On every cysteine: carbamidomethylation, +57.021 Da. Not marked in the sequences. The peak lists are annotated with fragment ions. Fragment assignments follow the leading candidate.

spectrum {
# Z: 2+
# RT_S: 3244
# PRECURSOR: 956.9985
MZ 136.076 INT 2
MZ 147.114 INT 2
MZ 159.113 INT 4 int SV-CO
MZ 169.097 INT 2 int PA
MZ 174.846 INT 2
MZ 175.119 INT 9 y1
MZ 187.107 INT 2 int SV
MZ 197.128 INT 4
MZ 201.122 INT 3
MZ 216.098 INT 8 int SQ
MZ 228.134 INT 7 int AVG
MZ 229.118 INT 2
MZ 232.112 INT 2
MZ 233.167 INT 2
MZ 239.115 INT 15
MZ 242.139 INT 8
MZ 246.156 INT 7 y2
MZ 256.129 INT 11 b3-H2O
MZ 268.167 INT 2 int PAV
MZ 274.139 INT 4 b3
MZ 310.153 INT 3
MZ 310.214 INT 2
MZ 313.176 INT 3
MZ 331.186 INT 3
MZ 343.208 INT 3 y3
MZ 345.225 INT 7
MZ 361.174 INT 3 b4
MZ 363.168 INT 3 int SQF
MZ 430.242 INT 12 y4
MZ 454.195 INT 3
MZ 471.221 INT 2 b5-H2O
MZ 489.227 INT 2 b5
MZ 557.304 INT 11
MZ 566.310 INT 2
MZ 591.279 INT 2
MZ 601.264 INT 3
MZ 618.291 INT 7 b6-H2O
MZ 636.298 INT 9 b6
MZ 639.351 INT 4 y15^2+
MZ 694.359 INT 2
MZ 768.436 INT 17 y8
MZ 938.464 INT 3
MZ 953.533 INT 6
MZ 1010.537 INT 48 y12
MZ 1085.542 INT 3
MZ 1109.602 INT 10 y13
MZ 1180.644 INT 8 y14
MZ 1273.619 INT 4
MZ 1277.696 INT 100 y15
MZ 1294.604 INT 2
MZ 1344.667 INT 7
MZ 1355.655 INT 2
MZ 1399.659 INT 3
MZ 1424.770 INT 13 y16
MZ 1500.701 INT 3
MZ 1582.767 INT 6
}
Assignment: SSVSQFPAVGGGAPAAVSPAR
Confidence in the match: high, 99%
Modifications: none; Monoisotopic mass: 1911.9803 Da; Mass error: +1.1 ppm; Bonds covered: 12 of 20; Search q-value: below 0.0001; Taxon: Myxococcus xanthus; Measured neutral mass: 1911.982 Da

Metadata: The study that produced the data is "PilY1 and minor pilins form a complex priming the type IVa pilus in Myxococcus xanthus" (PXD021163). Taxonomy: Myxococcus xanthus DK 1622. Sample conditions: strain: DK1622 derivative. Proteins were subjected to digestion with trypsin. The data come from Q Exactive.